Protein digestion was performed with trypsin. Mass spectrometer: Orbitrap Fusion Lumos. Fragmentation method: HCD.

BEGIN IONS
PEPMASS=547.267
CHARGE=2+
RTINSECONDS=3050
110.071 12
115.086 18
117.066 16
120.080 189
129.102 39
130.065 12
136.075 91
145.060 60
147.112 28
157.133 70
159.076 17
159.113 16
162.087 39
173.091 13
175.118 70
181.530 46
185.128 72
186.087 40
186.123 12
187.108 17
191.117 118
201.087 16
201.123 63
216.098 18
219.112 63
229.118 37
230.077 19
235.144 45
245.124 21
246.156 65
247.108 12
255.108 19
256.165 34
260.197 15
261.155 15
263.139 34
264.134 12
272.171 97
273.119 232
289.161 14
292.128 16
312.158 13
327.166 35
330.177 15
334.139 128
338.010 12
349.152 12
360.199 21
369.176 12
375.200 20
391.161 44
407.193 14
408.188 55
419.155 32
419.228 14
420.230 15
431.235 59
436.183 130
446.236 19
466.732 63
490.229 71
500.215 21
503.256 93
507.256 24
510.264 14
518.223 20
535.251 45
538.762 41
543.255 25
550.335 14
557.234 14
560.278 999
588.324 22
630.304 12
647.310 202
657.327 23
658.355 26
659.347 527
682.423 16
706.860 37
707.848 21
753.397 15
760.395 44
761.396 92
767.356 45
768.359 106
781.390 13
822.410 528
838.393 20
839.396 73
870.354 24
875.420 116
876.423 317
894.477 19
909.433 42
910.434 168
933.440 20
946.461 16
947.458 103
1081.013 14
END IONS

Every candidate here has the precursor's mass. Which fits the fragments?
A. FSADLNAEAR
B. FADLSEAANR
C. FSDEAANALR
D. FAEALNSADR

The peptide is FADLSEAANR (B). Matched ions (b and y): 6 for A, 11 for B, 2 for C and 4 for D.

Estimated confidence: 0.99
Peak annotations:
- immonium F, 120.080
- y1, 175.118
- a2, 191.117
- b2, 219.112
- y2, 289.161
- b3, 334.139
- y3, 360.199
- y4, 431.235
- y5-NH3, 543.255
- y5, 560.278
- y6, 647.310
- y7, 760.395
- y8, 875.420
- y9, 946.461